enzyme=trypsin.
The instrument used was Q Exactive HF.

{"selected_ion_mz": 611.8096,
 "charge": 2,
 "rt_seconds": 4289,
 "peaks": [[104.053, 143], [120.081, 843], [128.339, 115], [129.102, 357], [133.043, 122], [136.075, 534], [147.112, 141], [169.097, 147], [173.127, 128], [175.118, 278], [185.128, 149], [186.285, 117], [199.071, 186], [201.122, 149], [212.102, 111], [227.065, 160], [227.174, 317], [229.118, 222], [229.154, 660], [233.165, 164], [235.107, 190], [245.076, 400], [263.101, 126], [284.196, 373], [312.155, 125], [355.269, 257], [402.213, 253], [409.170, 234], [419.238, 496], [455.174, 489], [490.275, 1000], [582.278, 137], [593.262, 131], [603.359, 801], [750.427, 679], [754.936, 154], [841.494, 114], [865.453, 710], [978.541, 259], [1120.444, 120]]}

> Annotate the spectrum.
175.118 is y1 +R, 419.238 is y3 +PF, 490.275 is y4 +A, 603.359 is y5 +I, 750.427 is y6 +F, 865.453 is y7 +D, 978.541 is y8 +L, 245.076 is b2 +ED, 402.213 is y3-NH3, 227.065 is b2-H2O, 455.174 is b4-H2O, 169.097 is AP internal, 185.128 is IA internal, 201.122 is DL-CO internal, 229.118 is DL internal, 235.107 is DF-CO internal, 263.101 is DF internal, 120.081 is F immonium

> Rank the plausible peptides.
EDLDFIAPFR, 99%

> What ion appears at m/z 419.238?
m/z 419.238 represents y3, namely the last 3 residues (PFR), charge 1+.